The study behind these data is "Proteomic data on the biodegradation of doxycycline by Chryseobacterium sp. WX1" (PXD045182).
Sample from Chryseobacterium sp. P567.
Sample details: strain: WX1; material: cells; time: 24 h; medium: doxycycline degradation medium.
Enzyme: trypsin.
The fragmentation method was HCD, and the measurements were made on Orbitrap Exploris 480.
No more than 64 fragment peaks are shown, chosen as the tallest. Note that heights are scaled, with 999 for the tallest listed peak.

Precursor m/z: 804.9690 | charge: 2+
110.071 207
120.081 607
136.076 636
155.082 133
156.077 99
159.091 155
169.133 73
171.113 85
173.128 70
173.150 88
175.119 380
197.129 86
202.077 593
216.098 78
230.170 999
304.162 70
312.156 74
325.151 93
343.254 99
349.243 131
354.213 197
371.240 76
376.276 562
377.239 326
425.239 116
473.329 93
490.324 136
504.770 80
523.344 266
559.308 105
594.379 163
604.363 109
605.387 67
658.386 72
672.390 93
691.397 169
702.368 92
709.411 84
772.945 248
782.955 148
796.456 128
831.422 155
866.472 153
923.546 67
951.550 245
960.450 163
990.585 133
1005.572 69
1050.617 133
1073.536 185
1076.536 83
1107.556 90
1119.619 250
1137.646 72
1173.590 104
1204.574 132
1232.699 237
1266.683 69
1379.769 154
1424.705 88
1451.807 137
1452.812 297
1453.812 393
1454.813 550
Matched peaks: 175.119 [y1] | 371.240 [y3] | 658.386 [y6] | 1005.572 [y9] | 1119.619 [y10] | 1232.699 [y11] | 377.239 [b1] | 490.324 [b2] | 604.363 [b3] | 691.397 [b4] | 951.550 [b6] | 1050.617 [b7] | 1137.646 [b8] | 354.213 [y3-17] | 349.243 [a1] | 796.456 [precursor-17^2+] | 120.081 [imm. F] | 230.170 [cleaved tag]
Best match: [TMT6plex]-FINSLFVSTPVR
Est. probability: 99%
Modified residues: a TMT 6/10/11-plex tag on the N-terminus
Chemical formula: C73[13C]4H122N17[15N]O19
Monoisotopic mass: 1607.9238 Da
Share of listed intensity explained: 36%
Cleavages seen: 9 of 11
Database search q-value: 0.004
Precursor neutral mass: 1607.923 Da
Cleavage: one end was not made by the enzyme
Order taken from the database: L5-F6, P10-V11